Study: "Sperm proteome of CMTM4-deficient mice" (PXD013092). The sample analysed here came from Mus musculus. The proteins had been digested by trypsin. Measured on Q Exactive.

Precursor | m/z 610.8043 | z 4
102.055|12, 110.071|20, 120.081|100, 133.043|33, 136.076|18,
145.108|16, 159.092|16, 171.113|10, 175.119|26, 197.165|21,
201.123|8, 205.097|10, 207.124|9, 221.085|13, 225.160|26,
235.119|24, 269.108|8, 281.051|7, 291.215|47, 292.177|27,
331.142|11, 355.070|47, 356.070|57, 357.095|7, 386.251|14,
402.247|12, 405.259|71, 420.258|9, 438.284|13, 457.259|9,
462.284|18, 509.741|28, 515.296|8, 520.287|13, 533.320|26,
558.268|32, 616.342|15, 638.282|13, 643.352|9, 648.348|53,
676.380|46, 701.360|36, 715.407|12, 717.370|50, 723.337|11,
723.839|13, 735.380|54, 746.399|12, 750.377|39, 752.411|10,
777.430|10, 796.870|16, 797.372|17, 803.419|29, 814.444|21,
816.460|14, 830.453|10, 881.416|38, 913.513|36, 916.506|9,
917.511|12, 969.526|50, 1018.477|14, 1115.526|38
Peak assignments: [(102.06, "imm. E"), (110.07, "imm. H"), (120.08, "imm. F"), (133.04, "imm. C(cam)"), (145.11, "intact tag"), (171.11, "int. GL"), (201.12, "int. SI"), (205.10, "int. FG"), (207.12, "int. PH-CO"), (235.12, "int. PH"), (269.11, "int. HM"), (291.22, "y1"), (292.18, "b1"), (331.14, "int. GLC(+57.02)"), (405.26, "b2"), (509.74, "y7++"), (520.29, "y3"), (533.32, "b3"), (558.27, "y8++"), (638.28, "y9++"), (648.35, "b4"), (717.37, "b5-H2O"), (723.34, "y11++"), (723.84, "y11++ 13C"), (735.38, "b5"), (750.38, "y5"), (796.87, "y12++"), (797.37, "y12++ 13C"), (830.45, "b6-H2O"), (881.42, "y6"), (1018.48, "y7"), (1115.53, "y8")]
Assignment: (+144.10)-FIQDSIFGLC(+57.02)PHMTEDNK(+144.10) 0.99
Mods: an iTRAQ 4-plex tag on the N-terminus, carbamidomethylation on C10 and an iTRAQ 4-plex tag on K18 | Monoisotopic mass: 2439.1806 Da | Error: +3.1 ppm | Explained intensity: 58% | Protein match: Protein disulfide-isomerase A3 (Pdia3, P27773) | Organism: Mus musculus | Order taken from the database: G8-L9, T14-E15, D16-N17